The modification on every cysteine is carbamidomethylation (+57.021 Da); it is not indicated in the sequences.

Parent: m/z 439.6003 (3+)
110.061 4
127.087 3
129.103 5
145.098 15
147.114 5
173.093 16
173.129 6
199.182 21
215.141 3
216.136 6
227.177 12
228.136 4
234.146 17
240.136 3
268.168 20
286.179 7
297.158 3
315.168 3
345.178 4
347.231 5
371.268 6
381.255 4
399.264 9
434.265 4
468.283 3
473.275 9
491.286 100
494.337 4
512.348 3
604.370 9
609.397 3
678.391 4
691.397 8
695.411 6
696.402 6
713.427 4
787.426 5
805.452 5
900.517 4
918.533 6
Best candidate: ATLILNSIGSLSK
Certainty: 0.99
Close rivals: -
Elemental formula: C58H105N15O19
Calculated monoisotopic mass: 1315.7711 Da
Explained intensity: 92%
Cleavages seen: 11 of 12
Protein's organism: Homo sapiens
Order taken from the database: A1-T2
Labelled peaks:
110.061 4 unknown
127.087 3 unknown
129.103 5 y1-H2O
145.098 15 a2
147.114 5 y1
173.093 16 b2
173.129 6 unknown
199.182 21 int. LI-CO
215.141 3 int. TL
216.136 6 y2-H2O
227.177 12 int. LI
228.136 4 int. LN
234.146 17 y2
240.136 3 unknown
268.168 20 b3-H2O
286.179 7 b3
297.158 3 int. LNS-H2O
315.168 3 int. LNS
345.178 4 int. SIGS
347.231 5 y3
371.268 6 a4
381.255 4 b4-H2O
399.264 9 b4
434.265 4 y4
468.283 3 unknown
473.275 9 y5-H2O
491.286 100 y5
494.337 4 b5-H2O
512.348 3 b5
604.370 9 y6
609.397 3 unknown
678.391 4 unknown
691.397 8 y7
695.411 6 b7-H2O
696.402 6 b7-NH3
713.427 4 b7
787.426 5 unknown
805.452 5 y8
900.517 4 y9-H2O
918.533 6 y9

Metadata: Species of origin: Homo sapiens. The digestion used trypsin. Fragmentation | HCD.